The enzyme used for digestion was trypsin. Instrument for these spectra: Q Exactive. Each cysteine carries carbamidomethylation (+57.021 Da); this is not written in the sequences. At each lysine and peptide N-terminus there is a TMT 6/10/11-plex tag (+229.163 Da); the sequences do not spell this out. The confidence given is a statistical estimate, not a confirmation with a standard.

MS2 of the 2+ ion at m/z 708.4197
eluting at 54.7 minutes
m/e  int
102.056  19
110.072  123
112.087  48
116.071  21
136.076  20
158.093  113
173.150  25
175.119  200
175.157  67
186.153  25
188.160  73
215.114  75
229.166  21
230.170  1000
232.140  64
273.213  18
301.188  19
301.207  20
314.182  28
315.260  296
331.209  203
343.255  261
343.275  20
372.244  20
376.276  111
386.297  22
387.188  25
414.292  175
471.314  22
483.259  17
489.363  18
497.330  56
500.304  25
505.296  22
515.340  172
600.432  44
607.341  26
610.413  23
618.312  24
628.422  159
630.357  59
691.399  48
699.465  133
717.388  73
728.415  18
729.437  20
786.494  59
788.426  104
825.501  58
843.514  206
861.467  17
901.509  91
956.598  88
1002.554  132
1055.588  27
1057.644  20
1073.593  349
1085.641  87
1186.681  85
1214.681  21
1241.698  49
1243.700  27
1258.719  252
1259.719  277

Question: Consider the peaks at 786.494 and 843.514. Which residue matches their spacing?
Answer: That is a gap of 57.020, so it matches glycine (G) (residue mass 57.021).

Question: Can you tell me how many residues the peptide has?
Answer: Residues: 12.

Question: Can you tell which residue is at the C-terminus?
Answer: Residue: arginine (R).

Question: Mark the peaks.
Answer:
- 102.056: imm E
- 112.087: imm R-NH3
- 158.093: y1-NH3
- 175.119: y1
- 215.114: y2-NH3
- 230.170: tag ion
- 232.140: y2
- 314.182: y3-NH3
- 315.260: a1
- 331.209: y3
- 343.255: b1
- 386.297: a2
- 387.188: internal-SGLE
- 414.292: b2
- 497.330: b3-H2O
- 515.340: b3
- 600.432: a4
- 610.413: b4-H2O
- 628.422: b4
- 630.357: y6
- 699.465: b5
- 717.388: y7
- 786.494: b6
- 788.426: y8
- 825.501: b7-H2O
- 843.514: b7
- 901.509: y9
- 956.598: b8
- 1002.554: y10
- 1055.588: y11-H2O
- 1057.644: a9
- 1073.593: y11
- 1085.641: b9

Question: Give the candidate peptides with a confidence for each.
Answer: IATLASGLEVGR
P(correct): 0.99

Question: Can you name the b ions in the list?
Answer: b1, b2, b3, b4, b5, b6, b7, b8 and b9.

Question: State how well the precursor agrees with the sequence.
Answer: The calculated m/z comes out at 708.4246, for an error of -6.9 ppm.